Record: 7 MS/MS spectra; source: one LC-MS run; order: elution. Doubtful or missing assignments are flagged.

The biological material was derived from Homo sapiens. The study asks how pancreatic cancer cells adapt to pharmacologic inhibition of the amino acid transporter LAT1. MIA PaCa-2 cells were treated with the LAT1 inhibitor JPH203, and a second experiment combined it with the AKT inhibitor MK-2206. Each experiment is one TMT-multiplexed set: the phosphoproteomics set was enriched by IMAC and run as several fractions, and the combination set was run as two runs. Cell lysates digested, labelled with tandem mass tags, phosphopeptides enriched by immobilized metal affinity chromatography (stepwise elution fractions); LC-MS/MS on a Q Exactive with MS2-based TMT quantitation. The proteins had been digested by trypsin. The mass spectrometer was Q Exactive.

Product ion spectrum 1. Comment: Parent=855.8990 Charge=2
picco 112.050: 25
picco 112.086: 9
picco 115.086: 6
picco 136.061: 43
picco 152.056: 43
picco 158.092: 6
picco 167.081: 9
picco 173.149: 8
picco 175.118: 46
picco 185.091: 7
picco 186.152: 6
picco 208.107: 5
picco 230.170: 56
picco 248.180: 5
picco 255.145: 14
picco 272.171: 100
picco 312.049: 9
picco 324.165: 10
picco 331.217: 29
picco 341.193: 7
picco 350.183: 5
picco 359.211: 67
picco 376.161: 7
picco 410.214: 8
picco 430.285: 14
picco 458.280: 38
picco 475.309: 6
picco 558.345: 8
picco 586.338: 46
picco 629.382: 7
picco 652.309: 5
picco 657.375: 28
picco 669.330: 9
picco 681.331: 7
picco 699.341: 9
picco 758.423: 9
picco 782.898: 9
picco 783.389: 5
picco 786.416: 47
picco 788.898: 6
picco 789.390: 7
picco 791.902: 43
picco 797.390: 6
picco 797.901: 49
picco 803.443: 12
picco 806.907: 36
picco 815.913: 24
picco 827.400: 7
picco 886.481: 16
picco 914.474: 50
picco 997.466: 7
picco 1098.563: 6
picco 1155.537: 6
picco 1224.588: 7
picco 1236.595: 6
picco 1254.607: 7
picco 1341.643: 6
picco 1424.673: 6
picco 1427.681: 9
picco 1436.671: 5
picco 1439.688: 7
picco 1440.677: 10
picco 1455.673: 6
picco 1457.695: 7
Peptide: [+229.1629]-EVQAEQPSSSS[+79.9663]PR
Est. probability: 0.95
Other possibilities: none found
Modifications: a TMT 6/10/11-plex tag on the N-terminus and phosphorylation on S11 | Calculated monoisotopic mass: 1709.7824 Da | Organism: Homo sapiens | Precursor neutral mass: 1709.783 Da
Fragment assignments: 175.12 (y1), 272.17 (y2), 359.21 (b1), 458.28 (b2), 586.34 (b3), 657.38 (b4), 786.42 (b5), 914.47 (b6), 1098.56 (b8), 158.09 (y1-17), 255.15 (y2-17), 341.19 (y3-98), 699.34 (y7-98), 827.40 (y8-98), 1155.54 (y11-98), 1254.61 (b10-18), 1341.64 (b11-98), 331.22 (a1), 430.29 (a2), 558.35 (a3), 629.38 (a4), 758.42 (a5), 886.48 (a6), 806.91 (precursor-98^2+), 167.08 (internal PS-18), 185.09 (internal PS), 112.09 (imm R-17), 230.17 (cleaved tag)

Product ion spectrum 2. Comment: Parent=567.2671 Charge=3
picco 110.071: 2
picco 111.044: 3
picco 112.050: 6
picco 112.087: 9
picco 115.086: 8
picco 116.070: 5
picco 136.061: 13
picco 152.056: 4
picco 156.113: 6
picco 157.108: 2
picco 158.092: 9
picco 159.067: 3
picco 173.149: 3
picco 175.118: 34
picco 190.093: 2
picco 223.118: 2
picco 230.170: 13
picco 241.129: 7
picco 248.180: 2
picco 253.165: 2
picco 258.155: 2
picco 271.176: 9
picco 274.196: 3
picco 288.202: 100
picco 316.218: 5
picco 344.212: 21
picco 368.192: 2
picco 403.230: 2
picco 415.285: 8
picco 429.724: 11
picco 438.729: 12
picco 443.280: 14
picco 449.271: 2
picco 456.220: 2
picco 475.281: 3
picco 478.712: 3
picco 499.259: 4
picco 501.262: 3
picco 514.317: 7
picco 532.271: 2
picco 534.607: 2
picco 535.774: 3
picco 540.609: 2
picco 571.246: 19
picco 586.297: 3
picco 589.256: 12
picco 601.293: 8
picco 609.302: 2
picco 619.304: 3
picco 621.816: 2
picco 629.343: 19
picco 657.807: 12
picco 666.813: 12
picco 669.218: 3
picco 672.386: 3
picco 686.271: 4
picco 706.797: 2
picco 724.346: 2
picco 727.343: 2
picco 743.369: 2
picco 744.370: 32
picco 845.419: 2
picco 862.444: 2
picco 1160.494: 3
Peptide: [+229.1629]-NVADDTRS[+79.9663]EDLR
Est. probability: 0.95
Other possibilities: none found
Modifications: a TMT 6/10/11-plex tag on the N-terminus and phosphorylation on S8 | Calculated monoisotopic mass: 1698.7777 Da | Organism: Homo sapiens | Precursor neutral mass: 1698.779 Da
Fragment assignments: 175.12 (y1), 288.20 (y2), 403.23 (y3), 532.27 (y4), 478.71 (y7^2+), 344.21 (b1), 443.28 (b2), 514.32 (b3), 629.34 (b4), 744.37 (b5), 845.42 (b6), 501.26 (b7^2+), 706.80 (b10^2+), 157.11 (y1-18), 158.09 (y1-17), 271.18 (y2-17), 601.29 (y5-98), 429.72 (y7-98^2+), 727.34 (b5-17), 535.77 (b8-98^2+), 657.81 (b10-98^2+), 316.22 (a1), 415.29 (a2), 534.61 (precursor-98^3+), 258.16 (internal TR), 112.09 (imm R-17), 230.17 (cleaved tag)

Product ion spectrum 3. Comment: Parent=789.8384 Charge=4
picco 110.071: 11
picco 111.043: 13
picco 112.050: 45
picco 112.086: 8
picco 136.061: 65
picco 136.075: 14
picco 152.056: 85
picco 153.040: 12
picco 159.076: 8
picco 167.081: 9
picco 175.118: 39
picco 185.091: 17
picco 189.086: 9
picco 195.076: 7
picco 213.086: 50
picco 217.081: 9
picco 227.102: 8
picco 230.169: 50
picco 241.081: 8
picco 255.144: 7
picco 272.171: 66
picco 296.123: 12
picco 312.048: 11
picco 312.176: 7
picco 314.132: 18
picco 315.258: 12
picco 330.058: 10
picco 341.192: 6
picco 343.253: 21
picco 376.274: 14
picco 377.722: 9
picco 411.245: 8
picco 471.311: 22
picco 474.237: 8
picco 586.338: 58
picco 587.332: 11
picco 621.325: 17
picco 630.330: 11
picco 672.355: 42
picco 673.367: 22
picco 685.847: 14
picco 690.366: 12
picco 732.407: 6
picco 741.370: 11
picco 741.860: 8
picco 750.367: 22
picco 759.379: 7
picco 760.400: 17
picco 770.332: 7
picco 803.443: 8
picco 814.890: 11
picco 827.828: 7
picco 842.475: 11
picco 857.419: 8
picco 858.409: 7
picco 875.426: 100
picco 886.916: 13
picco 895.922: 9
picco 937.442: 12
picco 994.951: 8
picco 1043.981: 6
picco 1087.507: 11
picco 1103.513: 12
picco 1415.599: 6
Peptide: [+229.1629]-LQDSSDPDT[+79.9663]GSEEEGSSRLSPPHS[+79.9663]PR
Est. probability: 0.75
Other possibilities: [+229.1629]-LQDSSDPDTGS[+79.9663]EEEGSSRLSPPHS[+79.9663]PR 0.15
Organism: Homo sapiens | Precursor neutral mass: 3155.324 Da
Fragment assignments (first sequence): 175.12 (y1), 272.17 (y2), 770.33 (y6), 343.25 (b1), 471.31 (b2), 586.34 (b3), 673.37 (b4), 760.40 (b5), 875.43 (b6), 1087.51 (b8), 255.14 (y2-17), 341.19 (y3-98), 672.36 (y6-98), 759.38 (y7-98), 630.33 (y12-98^2+), 895.92 (y17-98^2+), 857.42 (b6-18), 315.26 (a1), 732.41 (a5), 167.08 (internal SP-18), 185.09 (internal SP), 189.09 (internal SE-28), 213.09 (internal DP), 217.08 (internal SE), 110.07 (imm H), 112.09 (imm R-17), 230.17 (cleaved tag)

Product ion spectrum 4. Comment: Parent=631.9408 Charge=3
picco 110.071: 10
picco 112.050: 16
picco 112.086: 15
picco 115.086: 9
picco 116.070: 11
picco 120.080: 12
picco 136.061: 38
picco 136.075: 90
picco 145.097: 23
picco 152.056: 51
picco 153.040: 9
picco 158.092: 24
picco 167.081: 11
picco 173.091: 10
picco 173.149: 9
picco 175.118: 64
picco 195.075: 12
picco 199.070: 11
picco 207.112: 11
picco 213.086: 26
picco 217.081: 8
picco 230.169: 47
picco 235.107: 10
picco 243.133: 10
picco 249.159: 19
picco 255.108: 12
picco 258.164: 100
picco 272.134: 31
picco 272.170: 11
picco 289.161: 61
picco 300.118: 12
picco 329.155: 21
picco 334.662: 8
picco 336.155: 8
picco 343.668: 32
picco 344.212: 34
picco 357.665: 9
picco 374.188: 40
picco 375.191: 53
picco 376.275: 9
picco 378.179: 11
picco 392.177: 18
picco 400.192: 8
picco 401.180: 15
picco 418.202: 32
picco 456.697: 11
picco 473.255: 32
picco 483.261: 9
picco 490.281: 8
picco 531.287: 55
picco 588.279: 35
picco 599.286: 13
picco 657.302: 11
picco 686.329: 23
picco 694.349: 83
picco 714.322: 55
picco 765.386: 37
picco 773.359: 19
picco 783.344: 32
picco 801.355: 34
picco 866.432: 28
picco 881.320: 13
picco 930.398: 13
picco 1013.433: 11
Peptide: [+229.1629]-NEDS[+79.9663]GSETAYLENR
Est. probability: 0.99
Other possibilities: none found
Modifications: a TMT 6/10/11-plex tag on the N-terminus and phosphorylation on S4 | Calculated monoisotopic mass: 1892.7992 Da | Organism: Homo sapiens | Precursor neutral mass: 1892.801 Da
Fragment assignments: 175.12 (y1), 289.16 (y2), 418.20 (y3), 531.29 (y4), 694.35 (y5), 765.39 (y6), 866.43 (y7), 344.21 (b1), 473.26 (b2), 588.28 (b3), 158.09 (y1-17), 272.13 (y2-17), 400.19 (y3-18), 401.18 (y3-17), 374.19 (y6-18^2+), 657.30 (b4-98), 714.32 (b5-98), 801.36 (b6-98), 881.32 (b6-18), 930.40 (b7-98), 145.10 (internal TA-28), 173.09 (internal TA), 199.07 (internal SE-18), 207.11 (internal AY-28), 217.08 (internal SE), 235.11 (internal AY), 243.13 (internal LE), 336.16 (internal TAY), 112.09 (imm R-17), 136.08 (imm Y), 230.17 (cleaved tag)

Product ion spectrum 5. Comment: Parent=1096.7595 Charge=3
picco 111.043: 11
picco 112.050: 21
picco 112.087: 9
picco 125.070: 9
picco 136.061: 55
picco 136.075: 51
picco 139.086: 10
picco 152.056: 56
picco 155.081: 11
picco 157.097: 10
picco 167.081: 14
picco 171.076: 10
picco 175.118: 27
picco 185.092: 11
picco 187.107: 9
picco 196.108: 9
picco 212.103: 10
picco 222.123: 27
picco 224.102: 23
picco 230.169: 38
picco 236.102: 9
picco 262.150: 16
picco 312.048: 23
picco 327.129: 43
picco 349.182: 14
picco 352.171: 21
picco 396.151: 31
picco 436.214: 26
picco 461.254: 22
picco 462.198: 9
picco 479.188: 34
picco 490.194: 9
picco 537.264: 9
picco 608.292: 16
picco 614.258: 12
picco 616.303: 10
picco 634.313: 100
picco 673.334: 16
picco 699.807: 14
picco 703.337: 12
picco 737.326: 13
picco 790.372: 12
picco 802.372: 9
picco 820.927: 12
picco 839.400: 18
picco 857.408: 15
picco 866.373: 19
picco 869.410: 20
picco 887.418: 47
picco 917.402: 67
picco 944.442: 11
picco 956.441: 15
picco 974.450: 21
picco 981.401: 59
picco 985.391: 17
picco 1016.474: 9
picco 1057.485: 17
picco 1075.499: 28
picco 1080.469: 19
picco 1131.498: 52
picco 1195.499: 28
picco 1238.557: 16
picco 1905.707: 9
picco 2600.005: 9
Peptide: [+229.1629]-SGSM[+15.9949]EEDVDTS[+79.9663]PGGDYYTSPSS[+79.9663]PTSSSR
Est. probability: 0.75
Other possibilities: [+229.1629]-SGSM[+15.9949]EEDVDT[+79.9663]SPGGDYYTSPSS[+79.9663]PTSSSR 0.20; [+229.1629]-SGSM[+15.9949]EEDVDTSPGGDY[+79.9663]YTSPSS[+79.9663]PTSSSR 0.05
Organism: Homo sapiens | Precursor neutral mass: 3287.257 Da
Fragment assignments (first sequence): 175.12 (y1), 262.15 (y2), 349.18 (y3), 436.21 (y4), 537.26 (y5), 634.31 (y6), 985.39 (y9), 461.25 (b3), 608.29 (b4), 737.33 (b5), 866.37 (b6), 981.40 (b7), 1080.47 (b8), 1195.50 (b9), 616.30 (y6-18), 703.34 (y7-98), 352.17 (y7-98^2+), 790.37 (y8-98), 887.42 (y9-98), 974.45 (y10-98), 1075.50 (y11-98), 1238.56 (y12-98), 673.33 (b5-64), 802.37 (b6-64), 917.40 (b7-64), 1016.47 (b8-64), 1131.50 (b9-64), 155.08 (internal PG), 157.10 (internal SP-28), 167.08 (internal SP-18), 185.09 (internal SP), 212.10 (internal PGG), 327.13 (internal PGGD), 490.19 (internal PGGDY), 112.09 (imm R-17), 136.08 (imm Y), 230.17 (cleaved tag)

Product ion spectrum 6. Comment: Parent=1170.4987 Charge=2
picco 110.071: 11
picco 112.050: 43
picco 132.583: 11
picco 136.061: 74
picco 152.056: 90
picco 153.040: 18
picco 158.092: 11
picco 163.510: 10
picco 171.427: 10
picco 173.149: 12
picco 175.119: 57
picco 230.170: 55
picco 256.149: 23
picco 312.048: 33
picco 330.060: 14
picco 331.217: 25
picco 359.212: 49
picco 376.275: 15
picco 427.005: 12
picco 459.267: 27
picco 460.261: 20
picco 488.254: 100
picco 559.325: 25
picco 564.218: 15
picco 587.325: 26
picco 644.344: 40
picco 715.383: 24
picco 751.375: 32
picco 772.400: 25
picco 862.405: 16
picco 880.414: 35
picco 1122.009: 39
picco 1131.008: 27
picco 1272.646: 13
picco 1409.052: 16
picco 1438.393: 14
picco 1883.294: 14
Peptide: [+229.1629]-EEVGAGYNS[+79.9663]EDEYEAAAAR
Est. probability: 0.65
Other possibilities: [+229.1629]-EEVGAGY[+79.9663]NSEDEYEAAAAR 0.35
Organism: Homo sapiens | Precursor neutral mass: 2338.983 Da
Fragment assignments (first sequence): 175.12 (y1), 459.27 (y5), 751.38 (y7), 880.41 (y8), 359.21 (b1), 488.25 (b2), 587.33 (b3), 644.34 (b4), 715.38 (b5), 772.40 (b6), 158.09 (y1-17), 862.41 (y8-18), 331.22 (a1), 460.26 (a2), 559.33 (a3), 230.17 (cleaved tag)

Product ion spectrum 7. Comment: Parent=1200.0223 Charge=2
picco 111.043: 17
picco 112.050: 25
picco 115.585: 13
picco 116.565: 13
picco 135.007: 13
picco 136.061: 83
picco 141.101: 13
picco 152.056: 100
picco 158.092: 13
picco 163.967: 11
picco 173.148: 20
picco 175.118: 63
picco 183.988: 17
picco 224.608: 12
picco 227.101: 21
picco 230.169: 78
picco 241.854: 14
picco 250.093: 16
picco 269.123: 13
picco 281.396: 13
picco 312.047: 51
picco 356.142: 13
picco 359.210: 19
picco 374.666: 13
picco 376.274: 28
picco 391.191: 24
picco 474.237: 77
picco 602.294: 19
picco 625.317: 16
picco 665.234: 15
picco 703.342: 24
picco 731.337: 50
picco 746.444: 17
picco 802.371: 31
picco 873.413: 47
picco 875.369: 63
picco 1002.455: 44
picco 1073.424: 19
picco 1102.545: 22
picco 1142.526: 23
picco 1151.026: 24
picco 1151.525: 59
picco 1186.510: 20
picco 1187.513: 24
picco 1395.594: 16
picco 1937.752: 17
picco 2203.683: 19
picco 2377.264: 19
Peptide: [+229.1629]-EDQEAAELLS[+79.9663]EPEEESER
Est. probability: 0.99
Other possibilities: none found
Modifications: a TMT 6/10/11-plex tag on the N-terminus and phosphorylation on S10 | Calculated monoisotopic mass: 2398.0264 Da | Organism: Homo sapiens | Precursor neutral mass: 2398.030 Da
Fragment assignments: 175.12 (y1), 391.19 (y3), 875.37 (y7), 359.21 (b1), 474.24 (b2), 602.29 (b3), 731.34 (b4), 802.37 (b5), 873.41 (b6), 1002.46 (b7), 158.09 (y1-17), 1073.42 (y9-98), 1186.51 (y10-98), 703.34 (a4), 1151.03 (precursor-98^2+), 356.14 (internal EPE), 230.17 (cleaved tag), 1151.53 (precursor-98^2+ isotope), 1187.51 (y10-98 isotope)